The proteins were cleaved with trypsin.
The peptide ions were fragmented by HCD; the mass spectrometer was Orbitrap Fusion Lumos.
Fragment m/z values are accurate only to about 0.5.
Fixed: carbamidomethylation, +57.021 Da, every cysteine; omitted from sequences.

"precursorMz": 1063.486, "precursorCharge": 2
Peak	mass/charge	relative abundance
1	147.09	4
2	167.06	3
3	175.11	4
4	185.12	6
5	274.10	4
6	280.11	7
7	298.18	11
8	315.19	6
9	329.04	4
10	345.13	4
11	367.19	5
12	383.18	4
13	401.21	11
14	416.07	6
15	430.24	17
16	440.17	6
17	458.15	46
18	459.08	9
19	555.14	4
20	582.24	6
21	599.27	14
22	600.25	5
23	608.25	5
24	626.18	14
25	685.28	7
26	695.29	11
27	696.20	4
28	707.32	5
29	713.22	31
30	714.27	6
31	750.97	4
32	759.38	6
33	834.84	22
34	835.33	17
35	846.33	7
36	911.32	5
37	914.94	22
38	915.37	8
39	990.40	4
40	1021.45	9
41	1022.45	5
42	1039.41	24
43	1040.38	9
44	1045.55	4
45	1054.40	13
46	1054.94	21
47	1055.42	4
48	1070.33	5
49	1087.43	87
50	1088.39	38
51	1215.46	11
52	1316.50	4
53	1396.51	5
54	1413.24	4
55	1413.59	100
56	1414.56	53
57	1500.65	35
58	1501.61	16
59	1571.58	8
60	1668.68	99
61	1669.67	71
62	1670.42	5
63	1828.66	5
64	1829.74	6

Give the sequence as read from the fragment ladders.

The precursor, m/z 1063.486 with charge state 2+, has neutral mass 2124.957 Da.

y fragments, read from the C-terminus, starting with one water and one proton (19.018):
y1 175.11: +156.09 = R
y3 401.21: +226.10 = a gap that may be E + P, or L/I + L/I (this step gives no order)
y5 599.27: +198.06 = a gap that may be P + T, or V + V (this step gives no order)
y6 759.38: +160.11 = C(+57.02)
y7 846.33: +86.95 = S
y9 990.40: +144.07 = a gap that may be G + S (this step gives no order)
y10 1087.43: +97.03 = P
y11 1215.46: +128.03 = K/Q
y12 1316.50: +101.04 = T
y13 1413.59: +97.09 = P
y14 1500.65: +87.06 = S
y15 1571.58: +70.93 = A
y16 1668.68: +97.10 = P
y17 1828.66: +159.98 = C(+57.02)
Mass difference, last y ion to MH+: 297.30 = a gap that may be C(+57.02) + H (this step gives no order)

b ladder from the N-terminus, baseline proton = 1.007:
b2 185.12: +184.11 = a gap that may be A + L/I, or P + S (this step gives no order)
b3 298.18: +113.06 = L/I
b4 458.15: +159.97 = C(+57.02)
b5 555.14: +96.99 = P
b6 626.18: +71.04 = A
b7 713.22: +87.04 = S
b9 911.32: +198.10 = a gap that may be P + T, or V + V (this step gives no order)
b10 1039.41: +128.09 = K/Q

These singly charged ions give only part of the sequence: {184.11}LCPASPT(K/Q)P{144.07}SC{198.06}{226.10}R. Mass does not tell L from I, so L stands for either.

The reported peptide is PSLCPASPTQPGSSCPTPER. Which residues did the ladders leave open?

184.11 = PS (calculated 184.085)
144.07 = GS (calculated 144.053)
198.06 = PT (calculated 198.100)
226.10 = PE (calculated 226.095)
The peptide's calculated mass is 2124.957 Da.

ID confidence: 99%
Peak assignments: 167.06 b2-18; 175.11 y1; 185.12 b2; 280.11 b3-18; 298.18 b3; 383.18 y3-18; 401.21 y3; 430.24 a4; 440.17 b4-18; 458.15 b4; 459.08 b4 13C; 555.14 b5; 582.24 y5-17; 599.27 y5; 600.25 y5 13C; 626.18 b6; 685.28 a7; 695.29 b7-18; 707.32 y13^2+; 713.22 b7; 714.27 b7 13C; 750.97 y14^2+; 759.38 y6; 834.84 y16^2+; 846.33 y7; 911.32 b9; 914.94 y17^2+; 990.40 y9; 1021.45 b10-18; 1039.41 b10; 1040.38 b10 13C; 1054.40 p-18^2+; 1070.33 y10-17; 1087.43 y10; 1088.39 y10 13C; 1215.46 y11; 1316.50 y12; 1396.51 y13-17; 1413.59 y13; 1414.56 y13 13C; 1500.65 y14; 1501.61 y14 13C; 1571.58 y15; 1668.68 y16; 1669.67 y16 13C; 1828.66 y17; 1829.74 y17 13C